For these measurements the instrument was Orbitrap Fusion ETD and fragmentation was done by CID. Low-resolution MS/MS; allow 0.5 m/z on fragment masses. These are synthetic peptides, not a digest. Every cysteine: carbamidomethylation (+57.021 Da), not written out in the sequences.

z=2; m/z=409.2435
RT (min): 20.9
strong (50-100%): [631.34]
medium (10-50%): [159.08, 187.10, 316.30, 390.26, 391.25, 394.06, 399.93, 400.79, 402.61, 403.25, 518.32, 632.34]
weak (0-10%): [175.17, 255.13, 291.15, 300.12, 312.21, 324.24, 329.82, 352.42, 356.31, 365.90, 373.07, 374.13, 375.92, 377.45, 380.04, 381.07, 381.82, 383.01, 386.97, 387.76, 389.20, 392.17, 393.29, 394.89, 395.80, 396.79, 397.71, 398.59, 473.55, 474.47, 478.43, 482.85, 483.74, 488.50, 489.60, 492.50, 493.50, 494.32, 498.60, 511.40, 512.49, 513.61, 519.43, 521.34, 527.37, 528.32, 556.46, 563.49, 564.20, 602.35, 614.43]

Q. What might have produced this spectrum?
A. SVIQVSGK (prob. 99%)

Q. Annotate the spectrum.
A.
159.08,a2
187.10,b2
291.15,y3
300.12,b3
316.30,y6²⁺
390.26,y4
399.93,parent-H2O²⁺
518.32,y5
519.43,y5 isotope
527.37,b5
631.34,y6
632.34,y6 isotope

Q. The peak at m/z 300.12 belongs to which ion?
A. Peak at m/z 300.12, assigned b3: the first 3 residues (SVI), charge 1+.

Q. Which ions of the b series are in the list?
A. b2, b3 and b5.